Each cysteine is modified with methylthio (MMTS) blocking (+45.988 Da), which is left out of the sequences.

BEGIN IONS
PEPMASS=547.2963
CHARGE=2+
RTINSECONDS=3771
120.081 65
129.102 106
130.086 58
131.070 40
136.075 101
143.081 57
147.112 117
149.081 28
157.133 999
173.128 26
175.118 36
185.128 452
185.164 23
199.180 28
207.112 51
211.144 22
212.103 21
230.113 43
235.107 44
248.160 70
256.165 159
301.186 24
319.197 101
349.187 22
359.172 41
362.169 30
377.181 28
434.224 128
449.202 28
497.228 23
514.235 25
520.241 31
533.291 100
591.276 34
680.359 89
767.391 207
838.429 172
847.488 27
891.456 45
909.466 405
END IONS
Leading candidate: AIAASFVDATK
Assignment confidence: 99%
Formula: C49H80N12O16
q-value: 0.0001
Protein: Tudor domain-containing protein (Mp_3g13850, A0AAF6B0I9)
What each peak is: immonium F (120.081); y1-18 (129.102); y1-17 (130.086); int(AA) (143.081); y1 (147.112); a2 (157.133); b2 (185.128); int(SF-28) (207.112); int(AAS-18) (212.103); int(AAS) (230.113); int(SF) (235.107); y2 (248.160); b3 (256.165); y3-18 (301.186); y3 (319.197); int(FVD) (362.169); int(AASF) (377.181); y4 (434.224); int(SFVD) (449.202); y5 (533.291); y6 (680.359); y7 (767.391); y8 (838.429); y9-18 (891.456); y9 (909.466)

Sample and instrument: Species sampled: Marchantia polymorpha. The proteins were cleaved with trypsin. Which instrument and fragmentation? Orbitrap Exploris 480 and HCD.